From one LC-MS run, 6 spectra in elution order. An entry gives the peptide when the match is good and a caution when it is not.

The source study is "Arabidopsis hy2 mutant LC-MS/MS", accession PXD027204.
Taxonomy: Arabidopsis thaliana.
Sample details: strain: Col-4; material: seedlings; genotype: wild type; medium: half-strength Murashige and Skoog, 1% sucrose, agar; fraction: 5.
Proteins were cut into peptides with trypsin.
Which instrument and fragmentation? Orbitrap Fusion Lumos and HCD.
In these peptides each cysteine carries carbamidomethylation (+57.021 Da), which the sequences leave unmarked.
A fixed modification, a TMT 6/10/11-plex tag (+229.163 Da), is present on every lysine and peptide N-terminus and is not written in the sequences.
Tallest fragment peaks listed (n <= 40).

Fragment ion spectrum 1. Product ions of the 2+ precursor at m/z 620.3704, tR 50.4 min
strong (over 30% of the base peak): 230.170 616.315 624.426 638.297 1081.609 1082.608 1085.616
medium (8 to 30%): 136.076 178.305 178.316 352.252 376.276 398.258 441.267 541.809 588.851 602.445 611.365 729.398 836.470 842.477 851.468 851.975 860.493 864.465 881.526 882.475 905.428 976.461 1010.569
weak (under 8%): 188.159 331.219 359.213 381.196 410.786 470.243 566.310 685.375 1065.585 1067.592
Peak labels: y1 = 376.276 | y3 = 602.445 | y6 = 881.526 | y6++ = 441.267 | b1 = 359.213 | b4 = 638.297 | b6 = 864.465 | a1 = 331.219 | a6 = 836.470 | parent-H2O++ = 611.365 | cleaved tag = 230.170
Best match: EAADLIK, carrying a sodium ion in place of a proton (+21.982 Da) at an undetermined site, probability 0.85

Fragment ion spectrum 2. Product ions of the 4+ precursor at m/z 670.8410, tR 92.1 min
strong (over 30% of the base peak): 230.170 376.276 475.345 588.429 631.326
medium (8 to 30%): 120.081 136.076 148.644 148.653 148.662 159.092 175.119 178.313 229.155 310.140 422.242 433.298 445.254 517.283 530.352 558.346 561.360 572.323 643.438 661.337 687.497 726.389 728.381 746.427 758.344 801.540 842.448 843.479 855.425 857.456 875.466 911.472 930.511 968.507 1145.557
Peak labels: y1 = 376.276 | y2 = 475.345 | y3 = 588.429 | y4 = 687.497 | y5 = 801.540 | b3 = 517.283 | b4 = 631.326 | b5 = 728.381 | internal PPD = 310.140 | imm F = 120.081 | imm W = 159.092 | cleaved tag = 230.170
Best match: TGENPPDGFM[+15.9949]CPSGWNVLVK picked at isotope +1, probability 0.65 or TGENPPDGFMCPSGW[+15.9949]NVLVK picked at isotope +1, probability 0.15

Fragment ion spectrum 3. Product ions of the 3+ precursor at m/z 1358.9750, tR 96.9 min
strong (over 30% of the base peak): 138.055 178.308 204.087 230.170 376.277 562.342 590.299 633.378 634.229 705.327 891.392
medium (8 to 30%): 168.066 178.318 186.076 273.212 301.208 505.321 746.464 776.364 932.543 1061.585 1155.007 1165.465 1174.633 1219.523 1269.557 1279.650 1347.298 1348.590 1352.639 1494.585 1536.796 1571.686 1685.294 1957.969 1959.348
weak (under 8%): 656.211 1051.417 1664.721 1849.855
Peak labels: y1 = 376.277 | y2 = 505.321 | y3 = 562.342 | y4 = 633.378 | y5 = 746.464 | y6 = 932.543 | y7 = 1061.585 | y9 = 1279.650 | y12 = 1536.796 | y17++ = 1174.633 | b1 = 301.208 | b4 = 590.299 | b5 = 705.327 | b6 = 776.364 | b7 = 891.392 | b8 = 1051.417 | b9 = 1165.465 | b12 = 1494.585 | b17++ = 1155.007 | b18++ = 1219.523 | a1 = 273.212 | parent-NH3+++ = 1352.639 | cleaved tag = 230.170
Best match: ASSDDADCNAEECAPEKEVGTVSMEWLAGEK picked at isotope +2, probability 0.99
Elemental formula: C161[13C]12H273N40[15N]3O63S3
Explained intensity: 61%

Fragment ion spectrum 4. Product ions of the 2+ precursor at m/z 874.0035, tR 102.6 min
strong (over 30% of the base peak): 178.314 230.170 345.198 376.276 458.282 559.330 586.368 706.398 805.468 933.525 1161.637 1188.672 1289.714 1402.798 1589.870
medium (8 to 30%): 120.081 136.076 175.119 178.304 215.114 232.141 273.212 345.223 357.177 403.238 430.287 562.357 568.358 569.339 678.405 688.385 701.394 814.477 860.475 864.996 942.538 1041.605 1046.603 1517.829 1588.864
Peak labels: y1 = 175.119 | y2 = 232.141 | y3 = 345.223 | y5 = 586.368 | y6 = 701.394 | y7 = 814.477 | y8 = 942.538 | y9 = 1041.605 | y10 = 1188.672 | b1 = 345.198 | b2 = 458.282 | b3 = 559.330 | b4 = 706.398 | b5 = 805.468 | b6 = 933.525 | b7 = 1046.603 | b8 = 1161.637 | y2-NH3 = 215.114 | y5-NH3 = 569.339 | b4-H2O = 688.385 | a2 = 430.287 | a4 = 678.405 | parent-H2O++ = 864.996 | internal QLN[+0.9840] = 357.177 | imm F = 120.081 | cleaved tag = 230.170
Best match: DLTFVQLN[+0.9840]QLIGR, probability 0.99
Elemental formula: C76[13C]4H132N19[15N]O23
Error: +2.6 ppm
Explained intensity: 65%

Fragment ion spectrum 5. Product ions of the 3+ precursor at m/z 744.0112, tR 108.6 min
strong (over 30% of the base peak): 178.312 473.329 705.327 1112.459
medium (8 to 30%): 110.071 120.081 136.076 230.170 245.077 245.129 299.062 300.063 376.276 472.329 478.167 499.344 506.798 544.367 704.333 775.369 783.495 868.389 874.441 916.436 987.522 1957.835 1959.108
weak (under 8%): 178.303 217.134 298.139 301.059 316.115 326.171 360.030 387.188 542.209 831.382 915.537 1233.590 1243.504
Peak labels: y5 = 478.167 | y7 = 704.333 | y8 = 775.369 | y9 = 874.441 | y10 = 987.522 | y12 = 1233.590 | b5 = 705.327 | b6 = 868.389 | b8 = 1112.459 | b9 = 1243.504 | imm H = 110.071 | imm Y = 136.076 | cleaved tag = 230.170
Best match: DTSGDYEDMLVALLGHGDA + a sodium ion in place of a proton (+21.982 Da) (site open), probability 0.90

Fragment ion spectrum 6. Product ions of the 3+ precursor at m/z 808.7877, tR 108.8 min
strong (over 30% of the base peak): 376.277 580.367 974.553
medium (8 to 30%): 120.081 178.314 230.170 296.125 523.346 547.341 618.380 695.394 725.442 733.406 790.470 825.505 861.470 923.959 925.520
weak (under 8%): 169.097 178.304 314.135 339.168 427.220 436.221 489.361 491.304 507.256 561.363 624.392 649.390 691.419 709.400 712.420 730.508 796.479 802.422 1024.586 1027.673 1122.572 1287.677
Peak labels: y1 = 376.277 | y2 = 491.304 | y4 = 691.419 | b8 = 1122.572 | imm F = 120.081 | cleaved tag = 230.170
Best match: FYDPLAGEILIDGVSIDK picked at isotope +1, probability 0.30 or FYDPIAGEILIDGVSIDK picked at isotope +1, probability 0.30